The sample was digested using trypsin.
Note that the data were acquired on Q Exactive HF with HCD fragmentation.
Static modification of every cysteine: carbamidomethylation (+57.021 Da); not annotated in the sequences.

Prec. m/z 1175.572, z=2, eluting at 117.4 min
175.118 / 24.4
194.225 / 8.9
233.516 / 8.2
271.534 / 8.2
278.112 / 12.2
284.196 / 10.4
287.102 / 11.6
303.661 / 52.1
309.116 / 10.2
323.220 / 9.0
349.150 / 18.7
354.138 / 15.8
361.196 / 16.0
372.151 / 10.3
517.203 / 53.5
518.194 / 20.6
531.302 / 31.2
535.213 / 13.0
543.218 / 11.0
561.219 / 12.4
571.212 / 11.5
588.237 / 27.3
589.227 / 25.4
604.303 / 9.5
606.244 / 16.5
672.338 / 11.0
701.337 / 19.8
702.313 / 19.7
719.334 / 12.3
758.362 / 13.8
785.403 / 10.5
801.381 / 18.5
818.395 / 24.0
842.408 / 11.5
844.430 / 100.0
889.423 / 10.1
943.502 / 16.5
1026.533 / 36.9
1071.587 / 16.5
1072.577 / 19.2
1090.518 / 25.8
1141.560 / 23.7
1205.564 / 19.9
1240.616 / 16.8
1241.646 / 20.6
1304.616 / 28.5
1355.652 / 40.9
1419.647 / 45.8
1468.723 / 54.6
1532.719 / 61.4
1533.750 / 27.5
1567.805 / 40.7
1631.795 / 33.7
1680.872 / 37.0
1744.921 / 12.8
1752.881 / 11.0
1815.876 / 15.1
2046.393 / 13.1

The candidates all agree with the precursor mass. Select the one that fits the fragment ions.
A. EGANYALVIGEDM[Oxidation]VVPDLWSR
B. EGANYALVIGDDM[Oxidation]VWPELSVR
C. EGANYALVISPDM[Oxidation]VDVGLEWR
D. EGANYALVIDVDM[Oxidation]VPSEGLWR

Which one? D, EGANYALVIDVDM[Oxidation]VPSEGLWR.

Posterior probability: 0.99
Labelled peaks: y1 at 175.118 | y2 at 361.196 | y4 at 531.302 | y7 at 844.430 | y8 at 943.502 | y9 at 1090.518 | y10 at 1205.564 | y11 at 1304.616 | y12 at 1419.647 | y13 at 1532.719 | y14 at 1631.795 | y15 at 1744.921 | b4 at 372.151 | b5 at 535.213 | b6 at 606.244 | b7 at 719.334 | b8 at 818.395 | y9-CH4SO at 1026.533 | y10-CH4SO at 1141.560 | y12-CH4SO at 1355.652 | y13-NH3^2 at 758.362 | y14-CH4SO at 1567.805 | b4-H2O at 354.138 | b5-H2O at 517.203 | b5-NH3 at 518.194 | b6-H2O at 588.237 | b6-NH3 at 589.227 | b7-H2O at 701.337 | b7-NH3 at 702.313 | b8-NH3 at 801.381 | internal NY at 278.112 | internal ALV at 284.196 | internal ANY at 349.150